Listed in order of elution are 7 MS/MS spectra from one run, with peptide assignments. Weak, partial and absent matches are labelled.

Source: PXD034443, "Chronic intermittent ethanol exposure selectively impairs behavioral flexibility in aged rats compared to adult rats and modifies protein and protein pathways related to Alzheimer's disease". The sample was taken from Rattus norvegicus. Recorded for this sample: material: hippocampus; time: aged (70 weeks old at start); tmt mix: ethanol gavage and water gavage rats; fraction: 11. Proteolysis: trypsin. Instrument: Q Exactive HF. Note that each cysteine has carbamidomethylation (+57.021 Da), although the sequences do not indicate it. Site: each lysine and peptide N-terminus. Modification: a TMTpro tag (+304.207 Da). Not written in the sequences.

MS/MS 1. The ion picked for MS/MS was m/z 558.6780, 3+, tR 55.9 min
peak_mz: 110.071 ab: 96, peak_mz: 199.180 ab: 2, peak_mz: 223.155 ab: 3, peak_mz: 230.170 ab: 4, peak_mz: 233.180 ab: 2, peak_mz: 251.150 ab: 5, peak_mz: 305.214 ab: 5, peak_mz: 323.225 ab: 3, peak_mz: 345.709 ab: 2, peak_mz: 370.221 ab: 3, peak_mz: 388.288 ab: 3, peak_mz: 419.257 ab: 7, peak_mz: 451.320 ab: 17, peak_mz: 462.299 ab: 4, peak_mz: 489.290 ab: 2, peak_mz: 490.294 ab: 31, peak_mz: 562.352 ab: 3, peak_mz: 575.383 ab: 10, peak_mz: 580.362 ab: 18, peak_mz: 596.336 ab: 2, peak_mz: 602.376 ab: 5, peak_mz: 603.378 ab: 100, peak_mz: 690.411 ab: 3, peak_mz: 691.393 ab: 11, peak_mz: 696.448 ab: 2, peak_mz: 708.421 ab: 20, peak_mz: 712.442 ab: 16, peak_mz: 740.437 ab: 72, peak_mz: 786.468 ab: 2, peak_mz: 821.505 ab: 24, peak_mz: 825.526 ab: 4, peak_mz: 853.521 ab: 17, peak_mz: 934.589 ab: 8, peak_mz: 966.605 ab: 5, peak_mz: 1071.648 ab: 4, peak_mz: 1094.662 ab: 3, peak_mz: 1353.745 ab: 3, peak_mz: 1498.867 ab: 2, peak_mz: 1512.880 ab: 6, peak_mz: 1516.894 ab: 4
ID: NALHLLQEK
Reliability: very high
Molecular formula: C63[13C]14H130N16[15N]4O20; Theoretical neutral mass: 1673.0121 Da; Protein: CST complex subunit STN1 (Stn1, Q6AYD2); Protein positions: 278-286; Protein's organism: Rattus norvegicus
Annotation:
peak_mz: 110.071 ab: 96 label: Imm-H, peak_mz: 199.180 ab: 2 label: none, peak_mz: 223.155 ab: 3 label: internal LH-28, peak_mz: 230.170 ab: 4 label: none, peak_mz: 233.180 ab: 2 label: none, peak_mz: 251.150 ab: 5 label: internal LH, peak_mz: 305.214 ab: 5 label: whole tag, peak_mz: 323.225 ab: 3 label: none, peak_mz: 345.709 ab: 2 label: y3-18(2+), peak_mz: 370.221 ab: 3 label: none, peak_mz: 388.288 ab: 3 label: none, peak_mz: 419.257 ab: 7 label: b1, peak_mz: 451.320 ab: 17 label: y1, peak_mz: 462.299 ab: 4 label: a2, peak_mz: 489.290 ab: 2 label: none, peak_mz: 490.294 ab: 31 label: b2, peak_mz: 562.352 ab: 3 label: y2-18, peak_mz: 575.383 ab: 10 label: a3, peak_mz: 580.362 ab: 18 label: y2, peak_mz: 596.336 ab: 2 label: none, peak_mz: 602.376 ab: 5 label: none, peak_mz: 603.378 ab: 100 label: b3, peak_mz: 690.411 ab: 3 label: y3-18, peak_mz: 691.393 ab: 11 label: y3-17, peak_mz: 696.448 ab: 2 label: none, peak_mz: 708.421 ab: 20 label: y3, peak_mz: 712.442 ab: 16 label: a4, peak_mz: 740.437 ab: 72 label: b4, peak_mz: 786.468 ab: 2 label: none, peak_mz: 821.505 ab: 24 label: y4, peak_mz: 825.526 ab: 4 label: a5, peak_mz: 853.521 ab: 17 label: b5, peak_mz: 934.589 ab: 8 label: y5, peak_mz: 966.605 ab: 5 label: b6, peak_mz: 1071.648 ab: 4 label: y6, peak_mz: 1094.662 ab: 3 label: b7, peak_mz: 1353.745 ab: 3 label: none, peak_mz: 1498.867 ab: 2 label: none, peak_mz: 1512.880 ab: 6 label: none, peak_mz: 1516.894 ab: 4 label: none

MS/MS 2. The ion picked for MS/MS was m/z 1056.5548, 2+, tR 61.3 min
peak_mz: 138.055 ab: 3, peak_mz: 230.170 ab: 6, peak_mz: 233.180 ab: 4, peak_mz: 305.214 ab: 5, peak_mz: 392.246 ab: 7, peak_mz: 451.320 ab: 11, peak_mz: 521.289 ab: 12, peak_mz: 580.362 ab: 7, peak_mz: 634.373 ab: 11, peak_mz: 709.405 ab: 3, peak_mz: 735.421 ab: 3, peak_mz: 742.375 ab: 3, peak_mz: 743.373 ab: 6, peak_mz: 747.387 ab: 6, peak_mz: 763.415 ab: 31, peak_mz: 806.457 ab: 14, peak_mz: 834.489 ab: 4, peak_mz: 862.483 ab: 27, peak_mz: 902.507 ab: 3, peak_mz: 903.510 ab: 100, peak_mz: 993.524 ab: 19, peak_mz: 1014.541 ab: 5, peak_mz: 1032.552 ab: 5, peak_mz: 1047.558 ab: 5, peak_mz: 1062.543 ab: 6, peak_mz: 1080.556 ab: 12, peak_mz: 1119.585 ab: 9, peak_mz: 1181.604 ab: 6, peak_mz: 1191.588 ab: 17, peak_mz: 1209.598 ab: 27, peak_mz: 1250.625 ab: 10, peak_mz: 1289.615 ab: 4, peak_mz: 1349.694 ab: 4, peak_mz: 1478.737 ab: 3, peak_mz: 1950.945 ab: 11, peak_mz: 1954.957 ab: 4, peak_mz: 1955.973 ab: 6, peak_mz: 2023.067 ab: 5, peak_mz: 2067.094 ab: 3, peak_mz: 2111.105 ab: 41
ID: SEIEVMSEPPEEK
Reliability: very high
Molecular formula: C79[13C]14H152N16[15N]4O32S; Theoretical neutral mass: 2111.0953 Da
Annotation:
peak_mz: 138.055 ab: 3 label: none, peak_mz: 230.170 ab: 6 label: none, peak_mz: 233.180 ab: 4 label: none, peak_mz: 305.214 ab: 5 label: whole tag, peak_mz: 392.246 ab: 7 label: b1, peak_mz: 451.320 ab: 11 label: y1, peak_mz: 521.289 ab: 12 label: b2, peak_mz: 580.362 ab: 7 label: y2, peak_mz: 634.373 ab: 11 label: b3, peak_mz: 709.405 ab: 3 label: y3, peak_mz: 735.421 ab: 3 label: a4, peak_mz: 742.375 ab: 3 label: none, peak_mz: 743.373 ab: 6 label: none, peak_mz: 747.387 ab: 6 label: none, peak_mz: 763.415 ab: 31 label: b4, peak_mz: 806.457 ab: 14 label: y4, peak_mz: 834.489 ab: 4 label: a5, peak_mz: 862.483 ab: 27 label: b5, peak_mz: 902.507 ab: 3 label: none, peak_mz: 903.510 ab: 100 label: y5, peak_mz: 993.524 ab: 19 label: b6, peak_mz: 1014.541 ab: 5 label: y6-18, peak_mz: 1032.552 ab: 5 label: y6, peak_mz: 1047.558 ab: 5 label: parent-18(2+), peak_mz: 1062.543 ab: 6 label: b7-18, peak_mz: 1080.556 ab: 12 label: b7, peak_mz: 1119.585 ab: 9 label: y7, peak_mz: 1181.604 ab: 6 label: a8, peak_mz: 1191.588 ab: 17 label: b8-18, peak_mz: 1209.598 ab: 27 label: b8, peak_mz: 1250.625 ab: 10 label: y8, peak_mz: 1289.615 ab: 4 label: none, peak_mz: 1349.694 ab: 4 label: y9, peak_mz: 1478.737 ab: 3 label: y10, peak_mz: 1950.945 ab: 11 label: none, peak_mz: 1954.957 ab: 4 label: none, peak_mz: 1955.973 ab: 6 label: none, peak_mz: 2023.067 ab: 5 label: none, peak_mz: 2067.094 ab: 3 label: none, peak_mz: 2111.105 ab: 41 label: none

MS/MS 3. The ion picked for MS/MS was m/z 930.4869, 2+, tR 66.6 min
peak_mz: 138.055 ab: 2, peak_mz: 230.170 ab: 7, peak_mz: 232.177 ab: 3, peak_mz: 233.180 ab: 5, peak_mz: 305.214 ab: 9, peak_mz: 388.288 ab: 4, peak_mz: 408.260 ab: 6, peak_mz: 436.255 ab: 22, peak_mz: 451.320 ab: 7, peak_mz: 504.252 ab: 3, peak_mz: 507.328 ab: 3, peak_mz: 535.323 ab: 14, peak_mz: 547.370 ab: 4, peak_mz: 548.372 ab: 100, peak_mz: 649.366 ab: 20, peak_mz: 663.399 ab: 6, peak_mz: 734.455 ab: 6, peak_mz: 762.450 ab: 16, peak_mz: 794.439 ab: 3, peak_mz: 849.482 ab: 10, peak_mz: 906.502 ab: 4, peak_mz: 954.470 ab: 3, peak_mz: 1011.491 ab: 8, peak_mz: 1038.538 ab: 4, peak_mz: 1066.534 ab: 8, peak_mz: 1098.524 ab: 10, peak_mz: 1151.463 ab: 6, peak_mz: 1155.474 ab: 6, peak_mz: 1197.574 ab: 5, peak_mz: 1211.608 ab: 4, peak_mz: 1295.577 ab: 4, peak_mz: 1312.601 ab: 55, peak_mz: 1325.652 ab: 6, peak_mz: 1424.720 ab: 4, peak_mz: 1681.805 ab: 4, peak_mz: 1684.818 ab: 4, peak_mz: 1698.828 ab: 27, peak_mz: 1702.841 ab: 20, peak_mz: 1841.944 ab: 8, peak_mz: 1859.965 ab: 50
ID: MVNLSGCMDPK
Reliability: very high
Molecular formula: C66[13C]14H136N16[15N]4O23S3; Theoretical neutral mass: 1858.9600 Da; Protein: Ubiquitin-like modifier-activating enzyme ATG7 (Atg7, Q641Y5); Protein positions: 312-322; Protein's organism: Rattus norvegicus
Annotation:
peak_mz: 138.055 ab: 2 label: none, peak_mz: 230.170 ab: 7 label: none, peak_mz: 232.177 ab: 3 label: none, peak_mz: 233.180 ab: 5 label: none, peak_mz: 305.214 ab: 9 label: whole tag, peak_mz: 388.288 ab: 4 label: none, peak_mz: 408.260 ab: 6 label: a1, peak_mz: 436.255 ab: 22 label: b1, peak_mz: 451.320 ab: 7 label: y1, peak_mz: 504.252 ab: 3 label: none, peak_mz: 507.328 ab: 3 label: a2, peak_mz: 535.323 ab: 14 label: b2, peak_mz: 547.370 ab: 4 label: none, peak_mz: 548.372 ab: 100 label: y2, peak_mz: 649.366 ab: 20 label: b3, peak_mz: 663.399 ab: 6 label: y3, peak_mz: 734.455 ab: 6 label: a4, peak_mz: 762.450 ab: 16 label: b4, peak_mz: 794.439 ab: 3 label: y4, peak_mz: 849.482 ab: 10 label: b5, peak_mz: 906.502 ab: 4 label: b6, peak_mz: 954.470 ab: 3 label: y5, peak_mz: 1011.491 ab: 8 label: y6, peak_mz: 1038.538 ab: 4 label: a7, peak_mz: 1066.534 ab: 8 label: b7, peak_mz: 1098.524 ab: 10 label: y7, peak_mz: 1151.463 ab: 6 label: none, peak_mz: 1155.474 ab: 6 label: none, peak_mz: 1197.574 ab: 5 label: b8, peak_mz: 1211.608 ab: 4 label: y8, peak_mz: 1295.577 ab: 4 label: b9-17, peak_mz: 1312.601 ab: 55 label: b9, peak_mz: 1325.652 ab: 6 label: y9, peak_mz: 1424.720 ab: 4 label: y10, peak_mz: 1681.805 ab: 4 label: none, peak_mz: 1684.818 ab: 4 label: none, peak_mz: 1698.828 ab: 27 label: none, peak_mz: 1702.841 ab: 20 label: none, peak_mz: 1841.944 ab: 8 label: none, peak_mz: 1859.965 ab: 50 label: parent

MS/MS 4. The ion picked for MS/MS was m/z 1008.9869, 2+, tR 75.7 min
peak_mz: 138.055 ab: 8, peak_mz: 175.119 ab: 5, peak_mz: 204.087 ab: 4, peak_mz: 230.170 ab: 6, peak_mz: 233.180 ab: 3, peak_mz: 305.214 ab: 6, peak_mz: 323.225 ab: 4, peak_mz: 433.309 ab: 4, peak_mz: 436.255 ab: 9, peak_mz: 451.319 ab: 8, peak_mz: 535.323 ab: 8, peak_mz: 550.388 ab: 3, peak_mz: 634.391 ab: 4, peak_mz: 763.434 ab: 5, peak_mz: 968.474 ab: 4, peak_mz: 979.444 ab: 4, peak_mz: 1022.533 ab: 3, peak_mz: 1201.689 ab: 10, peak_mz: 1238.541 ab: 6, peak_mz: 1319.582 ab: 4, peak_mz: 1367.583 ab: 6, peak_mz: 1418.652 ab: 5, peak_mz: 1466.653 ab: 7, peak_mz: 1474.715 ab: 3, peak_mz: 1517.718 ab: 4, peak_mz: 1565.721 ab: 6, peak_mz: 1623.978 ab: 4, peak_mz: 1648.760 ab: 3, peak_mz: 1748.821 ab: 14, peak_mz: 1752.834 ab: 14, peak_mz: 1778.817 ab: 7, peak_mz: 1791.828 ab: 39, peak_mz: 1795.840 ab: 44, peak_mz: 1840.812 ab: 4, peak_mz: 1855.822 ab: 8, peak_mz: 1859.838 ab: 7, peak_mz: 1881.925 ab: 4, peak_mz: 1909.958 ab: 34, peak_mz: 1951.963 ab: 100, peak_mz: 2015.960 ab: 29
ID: MVVECVM(+15.99)NNAICTR
Reliability: low
Other contenders: M(+15.99)VVECVMNNAICTR (very low)
Protein: Fatty acid-binding protein 5 (Fabp5, P55053); Protein positions: 116-129; Protein's organism: Rattus norvegicus
Annotation, assuming the first:
peak_mz: 138.055 ab: 8 label: none, peak_mz: 175.119 ab: 5 label: y1, peak_mz: 204.087 ab: 4 label: none, peak_mz: 230.170 ab: 6 label: none, peak_mz: 233.180 ab: 3 label: none, peak_mz: 305.214 ab: 6 label: whole tag, peak_mz: 323.225 ab: 4 label: none, peak_mz: 433.309 ab: 4 label: none, peak_mz: 436.255 ab: 9 label: b1, peak_mz: 451.319 ab: 8 label: none, peak_mz: 535.323 ab: 8 label: b2, peak_mz: 550.388 ab: 3 label: none, peak_mz: 634.391 ab: 4 label: b3, peak_mz: 763.434 ab: 5 label: b4, peak_mz: 968.474 ab: 4 label: none, peak_mz: 979.444 ab: 4 label: none, peak_mz: 1022.533 ab: 3 label: b6, peak_mz: 1201.689 ab: 10 label: none, peak_mz: 1238.541 ab: 6 label: none, peak_mz: 1319.582 ab: 4 label: y11-64, peak_mz: 1367.583 ab: 6 label: none, peak_mz: 1418.652 ab: 5 label: y12-64, peak_mz: 1466.653 ab: 7 label: none, peak_mz: 1474.715 ab: 3 label: none, peak_mz: 1517.718 ab: 4 label: y13-64, peak_mz: 1565.721 ab: 6 label: none, peak_mz: 1623.978 ab: 4 label: none, peak_mz: 1648.760 ab: 3 label: none, peak_mz: 1748.821 ab: 14 label: none, peak_mz: 1752.834 ab: 14 label: none, peak_mz: 1778.817 ab: 7 label: none, peak_mz: 1791.828 ab: 39 label: none, peak_mz: 1795.840 ab: 44 label: none, peak_mz: 1840.812 ab: 4 label: none, peak_mz: 1855.822 ab: 8 label: none, peak_mz: 1859.838 ab: 7 label: none, peak_mz: 1881.925 ab: 4 label: none, peak_mz: 1909.958 ab: 34 label: none, peak_mz: 1951.963 ab: 100 label: none, peak_mz: 2015.960 ab: 29 label: none

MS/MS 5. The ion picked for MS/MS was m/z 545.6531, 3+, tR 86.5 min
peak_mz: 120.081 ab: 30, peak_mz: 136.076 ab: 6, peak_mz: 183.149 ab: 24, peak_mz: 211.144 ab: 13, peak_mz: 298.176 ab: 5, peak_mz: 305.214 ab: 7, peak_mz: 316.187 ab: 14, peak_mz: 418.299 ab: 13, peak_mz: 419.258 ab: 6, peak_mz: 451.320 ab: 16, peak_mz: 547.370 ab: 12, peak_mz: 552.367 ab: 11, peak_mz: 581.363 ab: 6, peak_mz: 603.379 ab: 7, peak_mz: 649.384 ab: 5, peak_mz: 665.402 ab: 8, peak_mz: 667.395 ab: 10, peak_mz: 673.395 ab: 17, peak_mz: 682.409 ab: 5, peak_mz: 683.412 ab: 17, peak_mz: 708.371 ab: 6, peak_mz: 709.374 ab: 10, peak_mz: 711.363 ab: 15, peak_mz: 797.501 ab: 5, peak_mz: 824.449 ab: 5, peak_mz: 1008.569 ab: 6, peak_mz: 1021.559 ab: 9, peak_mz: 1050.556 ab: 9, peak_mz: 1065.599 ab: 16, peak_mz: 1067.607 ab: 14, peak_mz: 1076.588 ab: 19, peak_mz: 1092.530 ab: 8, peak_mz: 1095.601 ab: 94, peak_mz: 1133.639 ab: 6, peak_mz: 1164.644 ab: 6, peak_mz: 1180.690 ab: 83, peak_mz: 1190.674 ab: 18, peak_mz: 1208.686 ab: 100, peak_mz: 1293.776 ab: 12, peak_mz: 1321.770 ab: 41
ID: RPDLYGSLLPLS
Reliability: low
Annotation:
peak_mz: 120.081 ab: 30 label: none, peak_mz: 136.076 ab: 6 label: Imm-Y, peak_mz: 183.149 ab: 24 label: none, peak_mz: 211.144 ab: 13 label: none, peak_mz: 298.176 ab: 5 label: y3-18, peak_mz: 305.214 ab: 7 label: whole tag, peak_mz: 316.187 ab: 14 label: y3, peak_mz: 418.299 ab: 13 label: none, peak_mz: 419.258 ab: 6 label: none, peak_mz: 451.320 ab: 16 label: none, peak_mz: 547.370 ab: 12 label: none, peak_mz: 552.367 ab: 11 label: none, peak_mz: 581.363 ab: 6 label: none, peak_mz: 603.379 ab: 7 label: none, peak_mz: 649.384 ab: 5 label: none, peak_mz: 665.402 ab: 8 label: none, peak_mz: 667.395 ab: 10 label: none, peak_mz: 673.395 ab: 17 label: b3, peak_mz: 682.409 ab: 5 label: none, peak_mz: 683.412 ab: 17 label: none, peak_mz: 708.371 ab: 6 label: none, peak_mz: 709.374 ab: 10 label: none, peak_mz: 711.363 ab: 15 label: none, peak_mz: 797.501 ab: 5 label: none, peak_mz: 824.449 ab: 5 label: none, peak_mz: 1008.569 ab: 6 label: none, peak_mz: 1021.559 ab: 9 label: none, peak_mz: 1050.556 ab: 9 label: none, peak_mz: 1065.599 ab: 16 label: none, peak_mz: 1067.607 ab: 14 label: none, peak_mz: 1076.588 ab: 19 label: b7-17, peak_mz: 1092.530 ab: 8 label: none, peak_mz: 1095.601 ab: 94 label: none, peak_mz: 1133.639 ab: 6 label: none, peak_mz: 1164.644 ab: 6 label: none, peak_mz: 1180.690 ab: 83 label: none, peak_mz: 1190.674 ab: 18 label: none, peak_mz: 1208.686 ab: 100 label: none, peak_mz: 1293.776 ab: 12 label: none, peak_mz: 1321.770 ab: 41 label: none

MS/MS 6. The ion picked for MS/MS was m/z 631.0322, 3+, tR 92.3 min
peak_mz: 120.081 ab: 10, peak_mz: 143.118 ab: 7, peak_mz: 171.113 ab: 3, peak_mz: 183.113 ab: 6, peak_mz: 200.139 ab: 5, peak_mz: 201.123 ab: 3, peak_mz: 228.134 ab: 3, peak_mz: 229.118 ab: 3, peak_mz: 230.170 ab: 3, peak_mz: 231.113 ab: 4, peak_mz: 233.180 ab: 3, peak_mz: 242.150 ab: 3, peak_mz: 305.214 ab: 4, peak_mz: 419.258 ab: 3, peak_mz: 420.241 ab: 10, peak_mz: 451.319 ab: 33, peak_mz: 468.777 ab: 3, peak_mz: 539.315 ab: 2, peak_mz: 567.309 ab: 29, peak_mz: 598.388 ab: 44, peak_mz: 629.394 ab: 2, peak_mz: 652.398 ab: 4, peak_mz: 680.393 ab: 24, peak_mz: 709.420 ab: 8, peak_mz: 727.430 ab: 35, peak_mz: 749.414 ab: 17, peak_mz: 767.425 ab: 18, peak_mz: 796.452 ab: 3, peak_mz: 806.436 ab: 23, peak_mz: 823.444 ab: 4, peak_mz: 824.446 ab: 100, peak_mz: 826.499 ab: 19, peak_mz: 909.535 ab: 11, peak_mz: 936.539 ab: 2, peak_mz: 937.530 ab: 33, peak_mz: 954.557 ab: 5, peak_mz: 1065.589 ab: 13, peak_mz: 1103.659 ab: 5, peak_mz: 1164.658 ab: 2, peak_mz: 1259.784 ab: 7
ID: DFLSGIQVEFK
Reliability: very high
Molecular formula: C76[13C]14H141N15[15N]4O24; Theoretical neutral mass: 1890.0748 Da; Protein: Vacuolar protein sorting 13 homolog C (Vps13c, A0A8I5ZMR7); Protein positions: 3154-3164; Protein's organism: Rattus norvegicus
Annotation:
peak_mz: 120.081 ab: 10 label: Imm-F, peak_mz: 143.118 ab: 7 label: internal GI-28, peak_mz: 171.113 ab: 3 label: internal GI, peak_mz: 183.113 ab: 6 label: internal LS-18, peak_mz: 200.139 ab: 5 label: internal QV-28, peak_mz: 201.123 ab: 3 label: internal LS, peak_mz: 228.134 ab: 3 label: internal QV, peak_mz: 229.118 ab: 3 label: internal VE, peak_mz: 230.170 ab: 3 label: none, peak_mz: 231.113 ab: 4 label: none, peak_mz: 233.180 ab: 3 label: none, peak_mz: 242.150 ab: 3 label: internal IQ, peak_mz: 305.214 ab: 4 label: whole tag, peak_mz: 419.258 ab: 3 label: none, peak_mz: 420.241 ab: 10 label: b1, peak_mz: 451.319 ab: 33 label: y1, peak_mz: 468.777 ab: 3 label: y5-18(2+), peak_mz: 539.315 ab: 2 label: a2, peak_mz: 567.309 ab: 29 label: b2, peak_mz: 598.388 ab: 44 label: y2, peak_mz: 629.394 ab: 2 label: none, peak_mz: 652.398 ab: 4 label: a3, peak_mz: 680.393 ab: 24 label: b3, peak_mz: 709.420 ab: 8 label: y3-18, peak_mz: 727.430 ab: 35 label: y3, peak_mz: 749.414 ab: 17 label: b4-18, peak_mz: 767.425 ab: 18 label: b4, peak_mz: 796.452 ab: 3 label: a5, peak_mz: 806.436 ab: 23 label: b5-18, peak_mz: 823.444 ab: 4 label: none, peak_mz: 824.446 ab: 100 label: b5, peak_mz: 826.499 ab: 19 label: y4, peak_mz: 909.535 ab: 11 label: a6, peak_mz: 936.539 ab: 2 label: y5-18, peak_mz: 937.530 ab: 33 label: b6, peak_mz: 954.557 ab: 5 label: y5, peak_mz: 1065.589 ab: 13 label: b7, peak_mz: 1103.659 ab: 5 label: none, peak_mz: 1164.658 ab: 2 label: b8, peak_mz: 1259.784 ab: 7 label: none

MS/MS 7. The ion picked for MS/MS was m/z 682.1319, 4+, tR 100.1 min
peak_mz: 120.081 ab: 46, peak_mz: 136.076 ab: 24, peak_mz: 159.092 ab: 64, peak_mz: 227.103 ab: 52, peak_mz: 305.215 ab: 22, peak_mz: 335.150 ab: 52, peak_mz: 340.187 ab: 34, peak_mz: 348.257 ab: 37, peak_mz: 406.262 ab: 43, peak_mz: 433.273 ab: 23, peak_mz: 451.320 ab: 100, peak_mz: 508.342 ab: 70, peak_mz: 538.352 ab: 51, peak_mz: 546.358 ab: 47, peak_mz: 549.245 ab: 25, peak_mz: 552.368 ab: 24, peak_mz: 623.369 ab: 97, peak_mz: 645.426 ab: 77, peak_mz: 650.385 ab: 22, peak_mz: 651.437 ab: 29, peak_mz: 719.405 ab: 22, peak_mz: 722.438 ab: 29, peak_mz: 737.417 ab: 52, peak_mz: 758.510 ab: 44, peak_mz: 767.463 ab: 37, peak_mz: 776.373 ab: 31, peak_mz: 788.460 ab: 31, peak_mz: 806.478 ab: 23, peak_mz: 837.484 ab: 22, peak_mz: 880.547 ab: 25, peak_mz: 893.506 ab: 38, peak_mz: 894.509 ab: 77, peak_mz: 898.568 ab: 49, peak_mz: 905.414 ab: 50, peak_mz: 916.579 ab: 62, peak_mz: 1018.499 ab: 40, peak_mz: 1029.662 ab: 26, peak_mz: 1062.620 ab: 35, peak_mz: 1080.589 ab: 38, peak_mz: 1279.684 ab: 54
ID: TPFSVGWQAVSTVPELVDGK
Reliability: high
Molecular formula: C113[13C]14H199N25[15N]4O36; Theoretical neutral mass: 2724.4984 Da; Protein: Contactin-4 (Cntn4, Q62845); Protein positions: 636-655; Protein's organism: Rattus norvegicus
Annotation:
peak_mz: 120.081 ab: 46 label: Imm-F, peak_mz: 136.076 ab: 24 label: none, peak_mz: 159.092 ab: 64 label: Imm-W, peak_mz: 227.103 ab: 52 label: none, peak_mz: 305.215 ab: 22 label: whole tag, peak_mz: 335.150 ab: 52 label: none, peak_mz: 340.187 ab: 34 label: internal PEL, peak_mz: 348.257 ab: 37 label: none, peak_mz: 406.262 ab: 43 label: b1, peak_mz: 433.273 ab: 23 label: none, peak_mz: 451.320 ab: 100 label: y1, peak_mz: 508.342 ab: 70 label: y2, peak_mz: 538.352 ab: 51 label: none, peak_mz: 546.358 ab: 47 label: none, peak_mz: 549.245 ab: 25 label: none, peak_mz: 552.368 ab: 24 label: none, peak_mz: 623.369 ab: 97 label: y3, peak_mz: 645.426 ab: 77 label: none, peak_mz: 650.385 ab: 22 label: b3, peak_mz: 651.437 ab: 29 label: none, peak_mz: 719.405 ab: 22 label: b4-18, peak_mz: 722.438 ab: 29 label: y4, peak_mz: 737.417 ab: 52 label: b4, peak_mz: 758.510 ab: 44 label: none, peak_mz: 767.463 ab: 37 label: none, peak_mz: 776.373 ab: 31 label: none, peak_mz: 788.460 ab: 31 label: none, peak_mz: 806.478 ab: 23 label: none, peak_mz: 837.484 ab: 22 label: none, peak_mz: 880.547 ab: 25 label: none, peak_mz: 893.506 ab: 38 label: b6, peak_mz: 894.509 ab: 77 label: none, peak_mz: 898.568 ab: 49 label: none, peak_mz: 905.414 ab: 50 label: none, peak_mz: 916.579 ab: 62 label: none, peak_mz: 1018.499 ab: 40 label: none, peak_mz: 1029.662 ab: 26 label: none, peak_mz: 1062.620 ab: 35 label: none, peak_mz: 1080.589 ab: 38 label: none, peak_mz: 1279.684 ab: 54 label: none